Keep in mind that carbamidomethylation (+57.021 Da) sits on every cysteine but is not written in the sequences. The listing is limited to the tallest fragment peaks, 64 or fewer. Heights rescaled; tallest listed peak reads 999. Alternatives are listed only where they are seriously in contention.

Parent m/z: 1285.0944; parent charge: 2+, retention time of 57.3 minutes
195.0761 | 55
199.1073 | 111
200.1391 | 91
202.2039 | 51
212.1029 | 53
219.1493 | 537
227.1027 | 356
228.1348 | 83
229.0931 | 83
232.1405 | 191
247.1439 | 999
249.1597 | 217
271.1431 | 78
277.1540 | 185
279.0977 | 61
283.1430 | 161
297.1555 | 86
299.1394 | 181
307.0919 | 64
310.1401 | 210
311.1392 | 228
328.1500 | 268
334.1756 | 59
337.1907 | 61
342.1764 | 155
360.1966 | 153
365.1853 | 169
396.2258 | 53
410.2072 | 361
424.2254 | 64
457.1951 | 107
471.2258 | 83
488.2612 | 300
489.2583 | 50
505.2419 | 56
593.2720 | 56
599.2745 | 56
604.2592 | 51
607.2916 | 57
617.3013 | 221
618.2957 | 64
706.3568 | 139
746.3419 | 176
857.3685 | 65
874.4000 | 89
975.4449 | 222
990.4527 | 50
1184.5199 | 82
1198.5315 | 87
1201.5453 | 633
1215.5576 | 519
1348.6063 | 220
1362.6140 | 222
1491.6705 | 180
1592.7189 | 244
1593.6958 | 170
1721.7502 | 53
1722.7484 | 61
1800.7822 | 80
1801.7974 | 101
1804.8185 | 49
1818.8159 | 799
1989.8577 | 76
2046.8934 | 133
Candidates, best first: {"VFYLGGNPETE[+14.0157]FPETQEEQQGR": "55%", "VFYLGGNPETEFPE[+14.0157]TQEEQQGR": "35%"}
The fragments leave the site open.
Measured neutral mass: 2568.174 Da
Interpreted peaks, taking the likeliest candidate:
* 247.1439 = b2
* 1818.8159 = y15
* 1201.5453 = y10
* 219.1493 = a2
* 410.2072 = b3
* 227.1027 = internal PE
* 488.2612 = y4
* 328.1500 = internal PET
* 1592.7189 = y13
* 311.1392 = internal FY
* 975.4449 = y8
* 617.3013 = y5
* 1348.6063 = y11
* 249.1597 = internal YL-CO
* 310.1401 = internal PET-H2O
* 232.1405 = y2
* 277.1540 = internal YL
* 1491.6705 = y12
* 746.3419 = y6
* 283.1430 = internal FY-CO
* 342.1764 = internal LGGN
* 360.1966 = y3
* 2046.8934 = y18
* 199.1073 = internal PE-CO
* 1801.7974 = y15-NH3
* 874.4000 = y7
* 229.0931 = internal GGN
* 228.1348 = internal LGG
* 471.2258 = y4-NH3
* 1184.5199 = y10-NH3
* 1800.7822 = y15-H2O
* 1989.8577 = y17
* 857.3685 = y7-NH3
* 424.2254 = internal FYL
* 1722.7484 = y14 isotope
* 334.1756 = internal YLG
* 212.1029 = internal NP
* 1721.7502 = y14

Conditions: The proteins were cleaved with trypsin. The data were collected using HCD fragmentation.